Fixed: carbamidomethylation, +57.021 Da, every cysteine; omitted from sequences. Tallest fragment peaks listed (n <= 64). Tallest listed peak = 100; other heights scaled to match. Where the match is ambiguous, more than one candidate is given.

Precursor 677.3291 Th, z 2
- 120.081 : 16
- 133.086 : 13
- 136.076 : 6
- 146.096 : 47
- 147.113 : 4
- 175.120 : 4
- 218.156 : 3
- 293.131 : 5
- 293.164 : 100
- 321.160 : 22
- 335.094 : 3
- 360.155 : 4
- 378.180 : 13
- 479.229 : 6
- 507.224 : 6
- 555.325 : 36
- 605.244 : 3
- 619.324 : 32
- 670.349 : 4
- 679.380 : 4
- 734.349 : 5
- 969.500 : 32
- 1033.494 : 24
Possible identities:
* (+26.02)-FFGEIDPSLM(+15.99)R | probable, 85%
Modifications: an acetaldehyde adduct on the N-terminus and oxidation on M10
Theoretical neutral mass: 1352.6435 Da
Error: +0.1 ppm
Bonds covered: 6 of 10
From protein: Voltage-dependent calcium channel subunit alpha-2/delta-1 (CACNA2D1, P54289)
Observed mass: 1352.644 Da
Peak identities: 120.08 F immonium; 146.10 a1; 175.12 y1; 293.16 a2; 321.16 b2; 378.18 b3; 479.23 a4; 507.22 b4; 555.33 y5-CH4SO; 619.32 y5; 670.35 y6-CH4SO; 734.35 y6; 969.50 y9-CH4SO; 1033.49 y9

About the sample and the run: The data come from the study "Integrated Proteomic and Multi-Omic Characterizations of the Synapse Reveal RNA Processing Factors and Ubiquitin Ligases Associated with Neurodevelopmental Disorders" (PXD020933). Organisms in this study: Homo sapiens and Mus musculus. Recorded for this sample: strain: hiPSC-derived induced neurons; material: induced neurons; time: 3 weeks; extract: postsynaptic density fraction. The protease used was trypsin. Run on Q Exactive, fragmented with HCD.